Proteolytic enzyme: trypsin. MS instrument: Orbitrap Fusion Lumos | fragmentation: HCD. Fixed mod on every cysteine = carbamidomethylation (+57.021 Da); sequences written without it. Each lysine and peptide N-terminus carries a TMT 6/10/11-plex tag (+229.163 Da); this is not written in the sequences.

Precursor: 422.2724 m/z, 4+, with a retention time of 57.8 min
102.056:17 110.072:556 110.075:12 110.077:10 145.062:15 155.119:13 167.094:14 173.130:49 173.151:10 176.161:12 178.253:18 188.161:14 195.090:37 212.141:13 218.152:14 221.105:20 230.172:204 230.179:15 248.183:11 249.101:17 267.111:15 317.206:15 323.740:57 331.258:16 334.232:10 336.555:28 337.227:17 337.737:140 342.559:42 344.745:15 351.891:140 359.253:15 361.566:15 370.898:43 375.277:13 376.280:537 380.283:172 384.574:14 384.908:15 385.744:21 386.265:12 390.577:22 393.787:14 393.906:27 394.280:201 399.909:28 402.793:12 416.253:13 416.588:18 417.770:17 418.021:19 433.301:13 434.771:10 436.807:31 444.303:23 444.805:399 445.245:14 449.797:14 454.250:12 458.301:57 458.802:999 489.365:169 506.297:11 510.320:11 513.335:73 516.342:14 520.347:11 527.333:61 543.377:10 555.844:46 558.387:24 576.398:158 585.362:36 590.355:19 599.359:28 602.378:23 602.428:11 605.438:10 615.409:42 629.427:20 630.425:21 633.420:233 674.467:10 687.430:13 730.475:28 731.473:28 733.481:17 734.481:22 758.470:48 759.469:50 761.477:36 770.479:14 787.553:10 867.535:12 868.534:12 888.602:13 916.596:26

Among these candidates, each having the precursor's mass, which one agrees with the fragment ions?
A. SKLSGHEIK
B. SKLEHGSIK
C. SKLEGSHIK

B. Matched b and y ions: 9 for A, 19 for B and 13 for C.

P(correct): 99%
Interpreted peaks:
376.280: y(1)
489.365: y(2)
576.398: y(3)
633.420: y(4)
770.479: y(5)
385.744: y(5)++
317.206: b(1)
674.467: b(2)
337.737: b(2)++
787.553: b(3)
394.280: b(3)++
916.596: b(4)
458.802: b(4)++
527.333: b(5)++
351.891: b(5)+++
555.844: b(6)++
370.898: b(6)+++
599.359: b(7)++
399.909: b(7)+++
359.253: y(1)-NH3
558.387: y(3)-H2O
615.409: y(4)-H2O
449.797: b(4)-H2O++
590.355: b(7)-H2O++
888.602: a(4)
417.770: precursor-H2O++++
145.062: internal GS
167.094: internal HG-CO
195.090: internal HG
249.101: internal EH-H2O
267.111: internal EH
102.056: Imm-E
110.072: Imm-H
230.172: intact tag
418.021: precursor-H2O++++ isotope